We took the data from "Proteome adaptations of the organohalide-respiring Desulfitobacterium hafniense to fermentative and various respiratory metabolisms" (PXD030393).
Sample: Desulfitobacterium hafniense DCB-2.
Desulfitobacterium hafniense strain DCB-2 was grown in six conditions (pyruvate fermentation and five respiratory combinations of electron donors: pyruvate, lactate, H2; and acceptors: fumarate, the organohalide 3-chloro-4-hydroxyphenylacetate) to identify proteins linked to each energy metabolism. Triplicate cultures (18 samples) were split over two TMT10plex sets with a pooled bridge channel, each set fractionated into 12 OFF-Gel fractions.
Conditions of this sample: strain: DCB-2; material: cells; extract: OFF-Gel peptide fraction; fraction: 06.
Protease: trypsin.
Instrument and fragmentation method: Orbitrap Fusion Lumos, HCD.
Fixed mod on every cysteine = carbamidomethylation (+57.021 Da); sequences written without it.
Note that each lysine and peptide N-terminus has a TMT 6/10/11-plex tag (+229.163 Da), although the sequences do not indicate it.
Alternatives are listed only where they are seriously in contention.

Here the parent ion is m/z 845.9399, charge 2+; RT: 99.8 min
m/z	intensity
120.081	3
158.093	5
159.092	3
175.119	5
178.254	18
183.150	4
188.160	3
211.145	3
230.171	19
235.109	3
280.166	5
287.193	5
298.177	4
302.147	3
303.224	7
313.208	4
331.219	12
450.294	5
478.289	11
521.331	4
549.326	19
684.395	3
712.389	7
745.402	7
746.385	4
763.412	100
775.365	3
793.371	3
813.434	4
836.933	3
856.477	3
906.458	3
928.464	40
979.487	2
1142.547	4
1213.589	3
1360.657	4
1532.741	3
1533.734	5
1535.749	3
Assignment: TFAYTDPLSFSGR
Probability correct: 99%
Also possible: none found
Chemical formula: C75[13C]4H116N17[15N]O23
Calculated monoisotopic mass: 1689.8565 Da
Precursor error: +5.2 ppm
Intensity explained: 84%
Source protein: Phosphonate ABC transporter, periplasmic phosphonate-binding protein (Dhaf_1232, B8G174)
Location: 172-184
Order not shown by the fragments: P7-G12
Fragment annotation: 120.081 (Imm-F), 158.093 (y1-NH3), 175.119 (y1), 183.150 (internal PL-CO), 211.145 (internal PL), 230.171 (intact tag), 235.109 (internal AY), 280.166 (internal PLS-H2O), 298.177 (internal PLS), 302.147 (y3-NH3), 303.224 (a1), 331.219 (b1), 450.294 (a2), 478.289 (b2), 521.331 (a3), 549.326 (b3), 684.395 (a4), 712.389 (b4), 745.402 (y7-H2O), 746.385 (y7-NH3), 763.412 (y7), 813.434 (b5), 836.933 (precursor-H2O²⁺), 928.464 (b6), 979.487 (y9), 1142.547 (y10), 1213.589 (y11), 1360.657 (y12)